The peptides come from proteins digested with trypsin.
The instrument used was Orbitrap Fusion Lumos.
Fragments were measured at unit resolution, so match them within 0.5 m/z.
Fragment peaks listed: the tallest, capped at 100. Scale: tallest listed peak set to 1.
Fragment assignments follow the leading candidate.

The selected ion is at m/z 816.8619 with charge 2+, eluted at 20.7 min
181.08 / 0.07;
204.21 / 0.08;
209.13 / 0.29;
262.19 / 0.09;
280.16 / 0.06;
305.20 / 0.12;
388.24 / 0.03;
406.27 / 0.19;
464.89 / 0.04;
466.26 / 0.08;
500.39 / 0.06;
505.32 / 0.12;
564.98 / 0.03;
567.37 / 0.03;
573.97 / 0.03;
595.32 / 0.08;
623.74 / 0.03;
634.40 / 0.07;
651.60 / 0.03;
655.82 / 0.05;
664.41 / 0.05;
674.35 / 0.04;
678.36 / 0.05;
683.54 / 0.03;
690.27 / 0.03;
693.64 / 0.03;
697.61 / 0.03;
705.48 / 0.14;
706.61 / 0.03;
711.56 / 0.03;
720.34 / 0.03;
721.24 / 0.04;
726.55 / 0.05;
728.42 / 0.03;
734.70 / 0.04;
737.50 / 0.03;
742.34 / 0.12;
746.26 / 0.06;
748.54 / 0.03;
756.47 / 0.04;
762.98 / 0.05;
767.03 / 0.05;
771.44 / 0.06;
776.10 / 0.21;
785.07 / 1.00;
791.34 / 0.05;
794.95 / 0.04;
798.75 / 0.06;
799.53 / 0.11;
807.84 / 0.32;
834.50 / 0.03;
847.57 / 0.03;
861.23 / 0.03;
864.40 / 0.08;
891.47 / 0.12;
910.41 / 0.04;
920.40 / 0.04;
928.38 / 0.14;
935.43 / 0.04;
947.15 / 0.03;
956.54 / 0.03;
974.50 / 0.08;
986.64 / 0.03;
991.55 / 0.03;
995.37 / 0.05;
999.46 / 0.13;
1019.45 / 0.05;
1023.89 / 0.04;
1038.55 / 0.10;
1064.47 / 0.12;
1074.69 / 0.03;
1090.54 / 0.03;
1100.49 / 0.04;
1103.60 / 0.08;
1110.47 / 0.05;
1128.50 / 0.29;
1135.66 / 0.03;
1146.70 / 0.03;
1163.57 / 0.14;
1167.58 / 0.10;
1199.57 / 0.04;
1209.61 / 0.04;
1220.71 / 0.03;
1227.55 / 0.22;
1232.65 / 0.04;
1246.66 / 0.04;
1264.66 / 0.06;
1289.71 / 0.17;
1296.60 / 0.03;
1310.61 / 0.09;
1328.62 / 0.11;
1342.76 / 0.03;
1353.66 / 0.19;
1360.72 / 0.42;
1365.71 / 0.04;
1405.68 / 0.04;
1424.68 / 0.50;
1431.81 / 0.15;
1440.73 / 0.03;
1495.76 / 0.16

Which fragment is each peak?
204.21 (y2+ +GK), 305.20 (y3+ +T), 406.27 (y4+ +T), 505.32 (y5+ +V), 634.40 (y6+ +E), 705.48 (y7+ +A), 834.50 (y8+ +E), 891.47 (y9+ +G), 1038.55 (y10+ +M(ox)), 1167.58 (y11+ +E), 1296.60 (y12+ +E), 1353.66 (y13+ +G), 1424.68 (y14+ +A), 1495.76 (y15+ +A), 209.13 (b2+ +HA), 280.16 (b3+ +A), 466.26 (b5+ +GE), 595.32 (b6+ +E), 742.34 (b7+ +M(ox)), 928.38 (b9+ +GE), 999.46 (b10+ +A), 1128.50 (b11+ +E), 1227.55 (b12+ +V), 1328.62 (b13+ +T), 388.24 (y4-H2O+), 262.19 (b3-H2O+), 910.41 (b9-H2O+), 1110.47 (b11-H2O+), 1209.61 (b12-H2O+), 1310.61 (b13-H2O+), 181.08 (a2+), 567.37 (a6+), 1100.49 (a11+), 1199.57 (a12+), 807.84 (precursor-H2O++), 706.61 (y7+ M+1)

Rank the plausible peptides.
HAAGEEM(ox)GEAEVTTGK
Assignment confidence: 0.99